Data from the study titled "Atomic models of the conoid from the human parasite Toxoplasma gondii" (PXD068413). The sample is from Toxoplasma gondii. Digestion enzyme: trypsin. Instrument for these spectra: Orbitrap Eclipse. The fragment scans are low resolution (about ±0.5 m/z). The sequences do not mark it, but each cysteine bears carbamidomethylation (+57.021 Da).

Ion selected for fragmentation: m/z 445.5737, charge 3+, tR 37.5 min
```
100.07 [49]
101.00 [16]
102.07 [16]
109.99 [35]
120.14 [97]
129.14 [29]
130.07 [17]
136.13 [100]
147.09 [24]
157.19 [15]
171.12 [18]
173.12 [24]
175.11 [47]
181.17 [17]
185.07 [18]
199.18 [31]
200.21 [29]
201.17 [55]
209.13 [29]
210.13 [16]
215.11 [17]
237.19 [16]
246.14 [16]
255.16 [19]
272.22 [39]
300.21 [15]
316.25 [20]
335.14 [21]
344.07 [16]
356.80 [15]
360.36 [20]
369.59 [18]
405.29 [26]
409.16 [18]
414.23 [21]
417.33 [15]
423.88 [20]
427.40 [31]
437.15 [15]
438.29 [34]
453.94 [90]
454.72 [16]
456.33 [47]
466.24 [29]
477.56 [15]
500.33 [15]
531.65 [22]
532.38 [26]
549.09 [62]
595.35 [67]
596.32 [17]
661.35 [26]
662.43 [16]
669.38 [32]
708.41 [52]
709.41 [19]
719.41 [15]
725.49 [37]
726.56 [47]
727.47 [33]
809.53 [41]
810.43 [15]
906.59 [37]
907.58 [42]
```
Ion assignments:
109.99	imm H
157.19	y1-H2O
173.12	a2
175.11	y1
201.17	b2
255.16	y2-NH3
272.22	y2
316.25	b3
405.29	y7^2
409.16	y3
453.94	y8^2
466.24	y4
532.38	b10^2
595.35	y5
596.32	y5 iso1
708.41	y6
709.41	y6 iso1
809.53	y7
810.43	y7 iso1
906.59	y8
Top hit: LSDLPTLEGHPR (99%)
Chemical formula: C58H95N17O19
Theoretical neutral mass: 1333.6990 Da
Mass error: +0.2 ppm
Share of listed intensity explained: 36%
Backbone bonds with an ion: 10 of 11
Precursor neutral mass: 1333.699 Da